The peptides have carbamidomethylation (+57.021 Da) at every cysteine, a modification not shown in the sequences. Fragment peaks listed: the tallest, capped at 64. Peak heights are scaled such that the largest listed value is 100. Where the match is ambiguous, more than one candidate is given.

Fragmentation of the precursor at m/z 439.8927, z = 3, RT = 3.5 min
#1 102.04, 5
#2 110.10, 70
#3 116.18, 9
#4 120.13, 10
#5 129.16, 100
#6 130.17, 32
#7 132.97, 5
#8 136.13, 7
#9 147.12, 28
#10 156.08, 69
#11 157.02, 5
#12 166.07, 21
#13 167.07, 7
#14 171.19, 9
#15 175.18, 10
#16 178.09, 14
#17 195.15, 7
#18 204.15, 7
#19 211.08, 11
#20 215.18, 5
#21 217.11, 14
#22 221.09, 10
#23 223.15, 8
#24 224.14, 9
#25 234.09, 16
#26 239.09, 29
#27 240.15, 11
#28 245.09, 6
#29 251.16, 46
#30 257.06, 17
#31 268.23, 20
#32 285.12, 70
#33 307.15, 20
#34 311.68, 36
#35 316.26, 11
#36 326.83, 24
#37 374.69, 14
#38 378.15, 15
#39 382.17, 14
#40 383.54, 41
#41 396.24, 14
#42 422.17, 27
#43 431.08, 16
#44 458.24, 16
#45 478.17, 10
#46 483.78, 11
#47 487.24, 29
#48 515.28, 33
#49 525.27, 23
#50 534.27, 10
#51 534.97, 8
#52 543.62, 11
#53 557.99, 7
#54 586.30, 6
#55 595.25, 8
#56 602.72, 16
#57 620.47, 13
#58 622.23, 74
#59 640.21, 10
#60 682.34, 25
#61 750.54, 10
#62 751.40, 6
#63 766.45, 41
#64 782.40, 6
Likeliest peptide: LHTSEKPFACK - confident
Modified residues: only the fixed ones
Monoisotopic mass: 1316.6547 Da
Mass error: +1.2 ppm
Explained intensity: 43%
Bond coverage: 9 of 10
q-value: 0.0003
Neutral mass: 1316.656 Da
Residues whose order the peaks leave open: S4-E5
Fragment matches: 110.10 = H immonium, 120.13 = F immonium, 129.16 = y1-18, 147.12 = y1, 223.15 = a2, 251.16 = b2, 285.12 = b5^2+, 307.15 = y2, 311.68 = y5^2+, 378.15 = y3, 483.78 = y8^2+, 525.27 = y4, 534.27 = y9^2+, 586.30 = b10^2+, 602.72 = y10^2+, 622.23 = y5, 750.54 = y6, 751.40 = y6 M+1

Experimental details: Enzyme used for proteolysis: trypsin. Instrument used: Orbitrap Fusion Lumos. Low-resolution MS/MS; allow 0.5 m/z on fragment masses.